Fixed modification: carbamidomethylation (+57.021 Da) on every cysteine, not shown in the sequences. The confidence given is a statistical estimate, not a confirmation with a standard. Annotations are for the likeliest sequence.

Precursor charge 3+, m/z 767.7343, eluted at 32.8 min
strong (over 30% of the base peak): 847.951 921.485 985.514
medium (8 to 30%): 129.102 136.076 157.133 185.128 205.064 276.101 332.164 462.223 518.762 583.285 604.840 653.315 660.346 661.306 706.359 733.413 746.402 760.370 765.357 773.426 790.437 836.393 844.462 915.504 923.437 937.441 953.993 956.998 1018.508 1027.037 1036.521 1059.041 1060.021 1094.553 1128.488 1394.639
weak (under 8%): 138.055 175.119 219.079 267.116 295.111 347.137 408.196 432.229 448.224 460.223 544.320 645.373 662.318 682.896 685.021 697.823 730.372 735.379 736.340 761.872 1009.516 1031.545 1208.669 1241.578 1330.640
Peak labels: 157.133 a2, 175.119 y1, 185.128 b2, 205.064 internal M(ox)G, 219.079 internal AM(ox), 276.101 internal AM(ox)G, 332.164 b3, 347.137 internal AM(ox)GA, 432.229 a5, 460.223 b5, 544.320 y5, 604.840 y13^2, 645.373 y6, 682.896 y14^2, 706.359 y21^3, 733.413 y15^2, 746.402 parent-64^3, 773.426 y8, 790.437 y16^2, 844.462 y9, 847.951 y17^2, 915.504 y10, 921.485 y18^2, 956.998 y19^2, 985.514 y20^2, 1027.037 y21-64^2, 1059.041 y21^2, 1094.553 y22^2, 1208.669 y13
Putative IDs:
1) IAM(ox)GAFDNTRPPVAAGATGLAQR, 99%
PTMs: oxidation on M3; Error: +5.0 ppm; Bond coverage: 16 of 22; Observed mass: 2300.181 Da; Order not shown by the fragments: P11-V13, G16-A17, G19-Q22
Probable co-eluting peptide: ALSDHHVYLEGTLLKPNM(ox)VTAGQACTTK/4 at m/z 768.64, with 661.306 b6, 760.370 b7, 765.357 y7, 836.393 y8, 923.437 b8, 937.441 y9, 1036.521 b9, 1394.639 y13

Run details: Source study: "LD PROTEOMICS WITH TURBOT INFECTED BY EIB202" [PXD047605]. The specimen is from Scophthalmus maximus. Recorded for this sample: material: liver lipid droplets; time: 48 hours post-injection; treatment: PBS injection (control). The protein sample was treated with trypsin for digestion. Instrument and fragmentation method: Q Exactive HF, HCD.